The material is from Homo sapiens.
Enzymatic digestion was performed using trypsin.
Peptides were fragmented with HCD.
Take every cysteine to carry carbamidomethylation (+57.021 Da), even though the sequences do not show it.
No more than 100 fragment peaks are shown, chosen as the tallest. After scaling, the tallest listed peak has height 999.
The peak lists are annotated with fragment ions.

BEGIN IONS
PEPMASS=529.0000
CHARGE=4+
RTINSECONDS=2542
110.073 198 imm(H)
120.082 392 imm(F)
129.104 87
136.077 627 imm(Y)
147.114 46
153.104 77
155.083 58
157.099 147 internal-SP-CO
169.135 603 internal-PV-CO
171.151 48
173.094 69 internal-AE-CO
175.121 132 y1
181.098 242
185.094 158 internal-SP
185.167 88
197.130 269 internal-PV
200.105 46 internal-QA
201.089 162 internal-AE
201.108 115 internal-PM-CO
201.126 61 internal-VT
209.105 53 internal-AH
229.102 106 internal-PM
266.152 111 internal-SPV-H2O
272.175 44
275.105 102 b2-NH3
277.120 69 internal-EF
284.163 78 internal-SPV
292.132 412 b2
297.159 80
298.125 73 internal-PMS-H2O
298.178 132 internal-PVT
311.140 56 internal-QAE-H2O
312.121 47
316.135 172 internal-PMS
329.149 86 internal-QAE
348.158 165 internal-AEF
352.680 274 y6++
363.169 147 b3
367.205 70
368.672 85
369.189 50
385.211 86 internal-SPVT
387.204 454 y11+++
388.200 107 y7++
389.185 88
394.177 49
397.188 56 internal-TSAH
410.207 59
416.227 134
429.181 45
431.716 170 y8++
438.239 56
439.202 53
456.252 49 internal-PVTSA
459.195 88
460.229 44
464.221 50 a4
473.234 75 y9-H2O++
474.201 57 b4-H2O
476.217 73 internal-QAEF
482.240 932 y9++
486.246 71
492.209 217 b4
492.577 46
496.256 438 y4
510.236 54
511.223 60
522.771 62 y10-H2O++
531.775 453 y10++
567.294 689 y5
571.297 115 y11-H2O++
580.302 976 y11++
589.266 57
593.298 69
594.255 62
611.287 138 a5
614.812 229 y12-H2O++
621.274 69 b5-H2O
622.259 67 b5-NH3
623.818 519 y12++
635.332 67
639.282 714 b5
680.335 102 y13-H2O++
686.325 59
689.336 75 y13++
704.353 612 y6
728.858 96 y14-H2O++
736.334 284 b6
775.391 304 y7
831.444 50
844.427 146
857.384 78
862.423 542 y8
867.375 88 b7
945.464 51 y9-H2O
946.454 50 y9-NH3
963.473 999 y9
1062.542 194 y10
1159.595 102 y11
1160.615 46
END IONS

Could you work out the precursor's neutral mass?
Take the m/z, subtract 1.00728, multiply what remains by 4, and you get 2111.971 Da.

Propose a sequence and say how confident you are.
YQAEFPMSPVTSAHAGTYR, probable, 90%

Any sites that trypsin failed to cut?
There are none.

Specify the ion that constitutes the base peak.
At m/z 963.473 the ion is y9, which denotes the last 9 residues (TSAHAGTYR), charge 1+.

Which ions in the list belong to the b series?
b2, b3, b4, b5, b6 and b7.

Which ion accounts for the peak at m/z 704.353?
The peak at m/z 704.353 comes from y6, that is, the last 6 residues (HAGTYR), charge 1+.